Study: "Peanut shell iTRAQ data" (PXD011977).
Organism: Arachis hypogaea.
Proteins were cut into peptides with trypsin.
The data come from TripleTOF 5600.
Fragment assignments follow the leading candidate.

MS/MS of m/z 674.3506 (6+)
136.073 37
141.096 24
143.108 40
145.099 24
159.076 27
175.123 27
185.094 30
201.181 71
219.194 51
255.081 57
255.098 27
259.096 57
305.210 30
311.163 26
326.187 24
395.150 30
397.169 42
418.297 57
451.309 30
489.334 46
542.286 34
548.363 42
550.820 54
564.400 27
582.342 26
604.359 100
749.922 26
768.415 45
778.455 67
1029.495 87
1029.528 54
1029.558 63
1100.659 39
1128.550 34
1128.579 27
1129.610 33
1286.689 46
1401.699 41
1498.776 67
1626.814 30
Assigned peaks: [(604.359, "b3"), (418.297, "b1"), (550.820, "y7++"), (1029.528, "b6"), (489.334, "b2"), (548.363, "y2"), (1100.659, "y7"), (136.073, "Y immonium"), (305.210, "whole tag"), (1128.579, "b7")]
Best hit: (itraq8)-IADYFDVIAGTSTGGLITAMLGAPDANANNPRPK(itraq8) isolated at M+1 [45%]; or (itraq8)-IADYFDVIAGTSTGGLIAAMLGAPDDNATNPRPK(itraq8) [15%]; or anything else [40%]
Neutral mass: 4040.060 Da (M+1 peak)